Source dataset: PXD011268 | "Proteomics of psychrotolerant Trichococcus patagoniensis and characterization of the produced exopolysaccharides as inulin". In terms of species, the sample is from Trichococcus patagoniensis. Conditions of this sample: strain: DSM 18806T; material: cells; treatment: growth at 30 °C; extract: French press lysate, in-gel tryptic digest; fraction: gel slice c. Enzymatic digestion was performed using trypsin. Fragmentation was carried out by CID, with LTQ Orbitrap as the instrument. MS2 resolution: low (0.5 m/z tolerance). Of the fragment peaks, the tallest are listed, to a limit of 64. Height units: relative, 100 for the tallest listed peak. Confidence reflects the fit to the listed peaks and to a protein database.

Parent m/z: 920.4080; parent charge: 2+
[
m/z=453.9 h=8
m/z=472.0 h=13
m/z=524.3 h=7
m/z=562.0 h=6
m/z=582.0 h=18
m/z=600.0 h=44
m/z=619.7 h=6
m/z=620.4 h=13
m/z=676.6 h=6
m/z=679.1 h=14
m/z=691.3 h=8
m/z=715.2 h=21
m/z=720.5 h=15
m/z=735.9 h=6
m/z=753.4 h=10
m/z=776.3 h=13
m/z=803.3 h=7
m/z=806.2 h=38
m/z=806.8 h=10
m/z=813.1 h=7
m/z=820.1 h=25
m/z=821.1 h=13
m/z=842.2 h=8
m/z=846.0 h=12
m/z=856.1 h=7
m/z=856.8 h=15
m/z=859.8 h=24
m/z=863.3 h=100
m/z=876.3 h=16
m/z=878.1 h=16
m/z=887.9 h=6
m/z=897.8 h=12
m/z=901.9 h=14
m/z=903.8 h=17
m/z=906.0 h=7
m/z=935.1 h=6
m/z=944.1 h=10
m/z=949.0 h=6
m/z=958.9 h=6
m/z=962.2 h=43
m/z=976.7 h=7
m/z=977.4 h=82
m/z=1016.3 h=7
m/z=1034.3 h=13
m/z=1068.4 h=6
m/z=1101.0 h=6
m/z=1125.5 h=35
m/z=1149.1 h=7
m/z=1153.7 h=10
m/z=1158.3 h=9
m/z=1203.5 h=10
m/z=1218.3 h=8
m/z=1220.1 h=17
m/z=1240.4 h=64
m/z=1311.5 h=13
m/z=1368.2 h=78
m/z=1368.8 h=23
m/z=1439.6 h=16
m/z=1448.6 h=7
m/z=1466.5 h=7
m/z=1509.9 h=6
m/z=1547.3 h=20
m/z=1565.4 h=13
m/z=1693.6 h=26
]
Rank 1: EAEAAGADYVGDADMVQK, probability 0.99
PTMs: none | Precursor error: +1.2 ppm | Explained intensity: 63% | Backbone bonds with an ion: 13 of 17 | From protein: Large ribosomal subunit protein uL1 (rplA, A0A2T5IJB3) | Protein positions: 86-103 | Species: Trichococcus patagoniensis | Order not shown by the fragments: A2-A4, A13-M15
Marked peaks:
ion	m/z
b5	472.0
b7-H2O	582.0
b7	600.0
y5 or y11 2+	620.4
y6	691.3
b8	715.2
y14 2+	720.5
y7	806.2
y17 2+	856.1
y8	863.3
b9	878.1
y9	962.2
b10	977.4
b11-H2O	1016.3
b11	1034.3
y10	1125.5
b12	1149.1
y11	1240.4
y12	1311.5
y13	1368.2
y14	1439.6
b15-H2O	1448.6
b15	1466.5
b16	1565.4
b17	1693.6